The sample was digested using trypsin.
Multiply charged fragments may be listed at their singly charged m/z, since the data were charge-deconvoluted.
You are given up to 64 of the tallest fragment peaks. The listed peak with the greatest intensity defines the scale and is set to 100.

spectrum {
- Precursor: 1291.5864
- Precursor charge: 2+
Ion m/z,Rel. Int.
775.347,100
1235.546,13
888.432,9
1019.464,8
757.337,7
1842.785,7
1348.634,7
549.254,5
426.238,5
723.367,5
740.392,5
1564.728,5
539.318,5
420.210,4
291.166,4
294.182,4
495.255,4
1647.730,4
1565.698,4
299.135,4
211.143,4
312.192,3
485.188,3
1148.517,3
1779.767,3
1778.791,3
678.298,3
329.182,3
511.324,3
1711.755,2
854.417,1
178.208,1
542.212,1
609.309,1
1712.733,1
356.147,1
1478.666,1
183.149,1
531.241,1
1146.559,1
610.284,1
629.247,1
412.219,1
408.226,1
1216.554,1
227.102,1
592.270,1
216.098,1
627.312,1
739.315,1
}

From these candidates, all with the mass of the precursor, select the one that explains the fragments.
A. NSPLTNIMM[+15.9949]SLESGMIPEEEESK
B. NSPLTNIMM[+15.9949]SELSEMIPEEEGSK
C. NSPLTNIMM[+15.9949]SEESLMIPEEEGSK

Candidate B.

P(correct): 95%
Ions assigned:
- int PL-28, 183.15
- int PL, 211.14
- int TN, 216.10
- int PE, 227.10
- y3, 291.17
- int PLT-18, 294.18
- b3, 299.14
- int PLT, 312.19
- int LTN, 329.18
- int PEE, 356.15
- b4, 412.22
- y4, 420.21
- int PLTN, 426.24
- int PEEE, 485.19
- b5-18, 495.26
- y5-18, 531.24
- int PLTNI, 539.32
- int PEEEG, 542.21
- y5, 549.25
- b6-18, 609.31
- b6-17, 610.28
- b6, 627.31
- int PEEEGS, 629.25
- y6, 678.30
- b7-17, 723.37
- b7, 740.39
- y7-18, 757.34
- y7, 775.35
- b8-17, 854.42
- y8, 888.43
- y9, 1019.46
- y10, 1148.52
- b11-18, 1216.55
- y11, 1235.55
- y12, 1348.63
- y14, 1564.73
- y15, 1711.76
- y16-64, 1778.79
- y16, 1842.79